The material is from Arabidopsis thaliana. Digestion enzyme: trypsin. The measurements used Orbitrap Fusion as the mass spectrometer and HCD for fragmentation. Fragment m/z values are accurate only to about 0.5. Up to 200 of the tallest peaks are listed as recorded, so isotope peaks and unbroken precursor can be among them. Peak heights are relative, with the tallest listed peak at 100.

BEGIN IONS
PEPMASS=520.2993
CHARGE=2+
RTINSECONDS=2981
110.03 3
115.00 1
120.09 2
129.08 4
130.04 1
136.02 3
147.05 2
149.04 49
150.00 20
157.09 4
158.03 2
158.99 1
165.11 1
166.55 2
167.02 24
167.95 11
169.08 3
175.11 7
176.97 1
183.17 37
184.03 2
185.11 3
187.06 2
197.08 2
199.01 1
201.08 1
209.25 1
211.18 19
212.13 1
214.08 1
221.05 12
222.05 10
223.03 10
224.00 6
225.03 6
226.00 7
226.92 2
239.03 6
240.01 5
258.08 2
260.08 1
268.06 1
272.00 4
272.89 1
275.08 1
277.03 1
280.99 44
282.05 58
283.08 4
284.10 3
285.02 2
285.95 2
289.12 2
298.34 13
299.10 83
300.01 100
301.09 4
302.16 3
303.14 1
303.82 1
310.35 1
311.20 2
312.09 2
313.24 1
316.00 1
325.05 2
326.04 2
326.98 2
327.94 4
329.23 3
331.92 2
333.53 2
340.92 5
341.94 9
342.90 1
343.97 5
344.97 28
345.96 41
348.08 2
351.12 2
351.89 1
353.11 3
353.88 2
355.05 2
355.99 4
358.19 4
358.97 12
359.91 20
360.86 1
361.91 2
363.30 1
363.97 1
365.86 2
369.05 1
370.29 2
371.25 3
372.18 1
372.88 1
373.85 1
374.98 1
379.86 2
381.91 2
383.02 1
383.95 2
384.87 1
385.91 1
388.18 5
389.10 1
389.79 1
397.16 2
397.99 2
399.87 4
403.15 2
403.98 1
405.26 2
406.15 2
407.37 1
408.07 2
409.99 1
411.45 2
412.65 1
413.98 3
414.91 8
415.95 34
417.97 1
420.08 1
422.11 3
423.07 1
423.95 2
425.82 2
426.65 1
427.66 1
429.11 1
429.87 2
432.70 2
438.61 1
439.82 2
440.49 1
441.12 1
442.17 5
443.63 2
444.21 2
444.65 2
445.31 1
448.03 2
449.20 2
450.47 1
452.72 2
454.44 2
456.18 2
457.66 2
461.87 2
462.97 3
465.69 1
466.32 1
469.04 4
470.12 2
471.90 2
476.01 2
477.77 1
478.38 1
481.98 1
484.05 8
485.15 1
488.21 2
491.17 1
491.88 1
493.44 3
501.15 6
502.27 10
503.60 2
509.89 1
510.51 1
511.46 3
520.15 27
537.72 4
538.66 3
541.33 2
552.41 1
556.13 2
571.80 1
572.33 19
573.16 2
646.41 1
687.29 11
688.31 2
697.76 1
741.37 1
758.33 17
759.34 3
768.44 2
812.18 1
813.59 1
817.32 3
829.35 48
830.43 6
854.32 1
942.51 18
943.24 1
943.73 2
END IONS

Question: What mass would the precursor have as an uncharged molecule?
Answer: First m/z − 1.00728, then × 2: 1038.584 Da.

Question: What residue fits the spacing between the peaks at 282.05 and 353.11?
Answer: That is a gap of 71.06, so it matches alanine (A) (residue mass 71.04).

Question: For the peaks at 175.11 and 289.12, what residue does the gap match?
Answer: The spacing of 114.01 matches asparagine (N), whose residue mass is 114.04.

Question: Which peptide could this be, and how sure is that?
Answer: PLAADALVNR (prob. 99%)

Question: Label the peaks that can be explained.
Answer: y1 (175.11); a2 (183.17); b2 (211.18); b3 (282.05); y2 (289.12); b4 (353.11); y3 (388.18); y3 M+1 (389.10); y4 (501.15); y5 (572.33); y5 M+1 (573.16); y6 (687.29); y6 M+1 (688.31); y7 (758.33); y7 M+1 (759.34); y8 (829.35); y8 M+1 (830.43); y9 (942.51)

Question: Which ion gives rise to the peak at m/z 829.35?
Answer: The identity of the m/z 829.35 peak is y8: the last 8 residues (AADALVNR), charge 1+.

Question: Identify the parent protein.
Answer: Probable UDP-N-acetylglucosamine--peptide N-acetylglucosaminyltransferase SEC (SEC, Q9M8Y0), residues 424 to 433 (shared; other genes: 3).